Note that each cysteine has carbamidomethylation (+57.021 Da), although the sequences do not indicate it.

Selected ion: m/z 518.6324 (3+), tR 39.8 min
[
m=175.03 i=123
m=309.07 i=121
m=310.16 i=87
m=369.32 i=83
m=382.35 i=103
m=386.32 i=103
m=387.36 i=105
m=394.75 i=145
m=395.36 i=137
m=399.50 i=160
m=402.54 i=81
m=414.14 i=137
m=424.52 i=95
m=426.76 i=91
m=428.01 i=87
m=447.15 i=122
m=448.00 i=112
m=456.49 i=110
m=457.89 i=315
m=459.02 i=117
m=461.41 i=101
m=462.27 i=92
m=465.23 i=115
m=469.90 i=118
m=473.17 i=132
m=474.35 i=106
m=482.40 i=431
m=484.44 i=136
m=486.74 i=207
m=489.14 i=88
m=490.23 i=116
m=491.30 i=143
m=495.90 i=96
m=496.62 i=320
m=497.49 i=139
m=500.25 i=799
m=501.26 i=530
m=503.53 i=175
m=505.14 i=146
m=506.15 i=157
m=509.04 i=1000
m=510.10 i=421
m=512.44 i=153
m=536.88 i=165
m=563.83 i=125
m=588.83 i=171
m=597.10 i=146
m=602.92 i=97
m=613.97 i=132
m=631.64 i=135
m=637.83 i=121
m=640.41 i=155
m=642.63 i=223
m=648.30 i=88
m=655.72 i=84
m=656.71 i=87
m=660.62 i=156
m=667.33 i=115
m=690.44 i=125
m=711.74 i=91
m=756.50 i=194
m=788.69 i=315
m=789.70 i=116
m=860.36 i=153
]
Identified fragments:
ion	m/z
y(1)+ +R	175.03
y(4)+ +PPI	482.40
y(6)+ +NC	756.50
y(8)++ +SA	457.89
y(10)++ +VI	563.83
b(6)+	640.41
b(10)++	536.88
b(13)++ +PPI	690.44
Proposed peptide: SKLVVISANCPPIR
P(correct): 0.99
Calculated mass: 1552.8759 Da; Precursor mass error: -0.4 ppm; Matched intensity: 15%; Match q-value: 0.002; Stretches of unproven order: S1-V4, V5-I6, S7-A8, N9-C10, P11-I13

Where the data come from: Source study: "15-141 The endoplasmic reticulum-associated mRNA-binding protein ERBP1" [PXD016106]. The sample analysed here came from Trypanosoma brucei. Sample details: material: bloodstream-form cells, affinity-purified protein complexes; extract: tandem affinity purification eluate. The digesting enzyme was trypsin. The measurements used LTQ Orbitrap as the mass spectrometer and CID for fragmentation. The fragment scans are low resolution (about ±0.5 m/z).